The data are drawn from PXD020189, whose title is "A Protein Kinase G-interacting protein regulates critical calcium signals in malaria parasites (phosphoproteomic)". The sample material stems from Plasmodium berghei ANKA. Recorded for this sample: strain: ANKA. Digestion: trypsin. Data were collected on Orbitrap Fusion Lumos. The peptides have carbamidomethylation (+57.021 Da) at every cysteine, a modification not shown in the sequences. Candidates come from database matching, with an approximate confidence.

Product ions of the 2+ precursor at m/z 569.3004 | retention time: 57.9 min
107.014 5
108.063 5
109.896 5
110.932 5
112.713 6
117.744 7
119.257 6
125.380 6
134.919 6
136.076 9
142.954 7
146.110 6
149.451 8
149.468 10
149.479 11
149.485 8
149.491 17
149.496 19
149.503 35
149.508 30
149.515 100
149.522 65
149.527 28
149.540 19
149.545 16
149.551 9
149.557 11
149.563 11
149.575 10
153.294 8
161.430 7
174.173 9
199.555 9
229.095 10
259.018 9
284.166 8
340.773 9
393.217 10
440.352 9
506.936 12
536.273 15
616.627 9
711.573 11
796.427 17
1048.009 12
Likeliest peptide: NNILFPYEK - 90%
Theoretical neutral mass: 1136.5866 Da
Mass error: -0.3 ppm
Intensity explained: 8%
Backbone bonds with an ion: 3 of 8
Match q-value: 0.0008
Taxon: Plasmodium berghei
Order taken from the database: L4-F5, P6-K9
Explained peaks:
Y immonium	136.08
b2	229.10
y4	536.27
y6	796.43